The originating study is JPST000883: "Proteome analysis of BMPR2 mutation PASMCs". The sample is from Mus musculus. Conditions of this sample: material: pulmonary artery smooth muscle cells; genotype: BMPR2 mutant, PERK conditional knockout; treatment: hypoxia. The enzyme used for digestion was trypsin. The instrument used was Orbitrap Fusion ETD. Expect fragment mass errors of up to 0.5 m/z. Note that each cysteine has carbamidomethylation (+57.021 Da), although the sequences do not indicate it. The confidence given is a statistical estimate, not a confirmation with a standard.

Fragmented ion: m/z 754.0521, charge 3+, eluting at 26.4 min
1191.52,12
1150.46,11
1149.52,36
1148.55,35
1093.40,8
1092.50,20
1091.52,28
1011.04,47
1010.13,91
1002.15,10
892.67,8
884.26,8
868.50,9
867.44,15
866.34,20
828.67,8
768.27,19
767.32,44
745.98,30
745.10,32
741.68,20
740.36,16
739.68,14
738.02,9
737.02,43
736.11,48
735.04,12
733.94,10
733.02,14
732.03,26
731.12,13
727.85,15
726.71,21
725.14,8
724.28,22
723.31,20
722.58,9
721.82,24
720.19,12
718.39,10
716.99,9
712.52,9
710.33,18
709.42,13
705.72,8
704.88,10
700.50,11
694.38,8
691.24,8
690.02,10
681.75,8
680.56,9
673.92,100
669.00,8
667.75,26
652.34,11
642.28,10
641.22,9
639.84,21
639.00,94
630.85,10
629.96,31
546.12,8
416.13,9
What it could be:
#1 IKPHQSQHIGEMSFLQHSR - 0.99
Calculated mass: 2259.1331 Da
Mass error: +0.6 ppm
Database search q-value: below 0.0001
Protein: Vascular endothelial growth factor A, long form (Vegfa, Q00731)
Position in protein: 286-304
Measured neutral mass: 2259.134 Da
Assigned peaks: y10 = 1191.52 | y12²⁺ = 721.82 | y17²⁺ = 1010.13 | y17³⁺ = 673.92